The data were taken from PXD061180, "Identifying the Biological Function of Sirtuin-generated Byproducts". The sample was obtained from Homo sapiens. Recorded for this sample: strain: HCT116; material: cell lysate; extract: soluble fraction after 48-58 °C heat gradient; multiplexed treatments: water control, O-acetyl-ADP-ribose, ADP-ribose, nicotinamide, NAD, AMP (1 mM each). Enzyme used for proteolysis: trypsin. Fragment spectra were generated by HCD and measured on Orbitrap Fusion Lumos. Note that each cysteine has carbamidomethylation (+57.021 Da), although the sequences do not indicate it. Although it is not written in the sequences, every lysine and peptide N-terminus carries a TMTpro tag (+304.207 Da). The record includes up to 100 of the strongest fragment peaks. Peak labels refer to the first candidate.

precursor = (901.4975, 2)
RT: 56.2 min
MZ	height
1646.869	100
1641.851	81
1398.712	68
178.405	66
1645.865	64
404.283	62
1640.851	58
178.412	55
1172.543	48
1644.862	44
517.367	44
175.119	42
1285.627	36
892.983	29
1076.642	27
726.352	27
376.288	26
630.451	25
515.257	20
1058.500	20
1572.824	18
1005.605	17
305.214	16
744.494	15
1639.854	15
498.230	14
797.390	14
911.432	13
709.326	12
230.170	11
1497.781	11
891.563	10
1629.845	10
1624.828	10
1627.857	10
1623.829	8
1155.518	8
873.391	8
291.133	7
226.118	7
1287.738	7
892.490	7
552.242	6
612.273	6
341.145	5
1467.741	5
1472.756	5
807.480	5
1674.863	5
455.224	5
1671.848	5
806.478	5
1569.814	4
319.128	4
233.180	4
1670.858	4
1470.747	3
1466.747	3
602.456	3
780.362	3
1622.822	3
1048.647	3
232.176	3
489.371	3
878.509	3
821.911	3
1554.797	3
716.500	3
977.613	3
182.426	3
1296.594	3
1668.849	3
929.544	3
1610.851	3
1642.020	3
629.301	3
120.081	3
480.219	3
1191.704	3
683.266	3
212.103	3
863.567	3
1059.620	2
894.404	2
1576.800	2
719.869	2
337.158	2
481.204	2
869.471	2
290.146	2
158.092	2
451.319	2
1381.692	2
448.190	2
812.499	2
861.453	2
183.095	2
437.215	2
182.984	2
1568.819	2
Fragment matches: 175.119 = y(1), 290.146 = y(2), 515.257 = y(4), 629.301 = y(5), 726.352 = y(6), 797.390 = y(7), 911.432 = y(8), 1058.500 = y(9), 1172.543 = y(10), 1285.627 = y(11), 1398.712 = y(12), 404.283 = b(1), 517.367 = b(2), 630.451 = b(3), 744.494 = b(4), 891.563 = b(5), 1005.605 = b(6), 1076.642 = b(7), 1287.738 = b(9), 158.092 = y(1)-NH3, 498.230 = y(4)-NH3, 612.273 = y(5)-NH3, 709.326 = y(6)-NH3, 780.362 = y(7)-NH3, 894.404 = y(8)-NH3, 1155.518 = y(10)-NH3, 1381.692 = y(12)-NH3, 1059.620 = b(7)-NH3, 1610.851 = b(12)-NH3, 376.288 = a(1), 489.371 = a(2), 602.456 = a(3), 716.500 = a(4), 863.567 = a(5), 977.613 = a(6), 1048.647 = a(7), 892.490 = precursor-H2O²⁺, 892.983 = precursor-NH3²⁺, 212.103 = internal PN, 226.118 = internal PQ, 341.145 = internal PQD, 437.215 = internal PNPQ, 552.242 = internal PNPQD, 120.081 = imm. F, 305.214 = cleaved tag
Peptide: VLINFNAPNPQDR
Confidence: 0.99
Modifications: only the fixed ones
Precursor error: -0.2 ppm
Share of listed intensity explained: 49%
Order not shown by the fragments: P10-Q11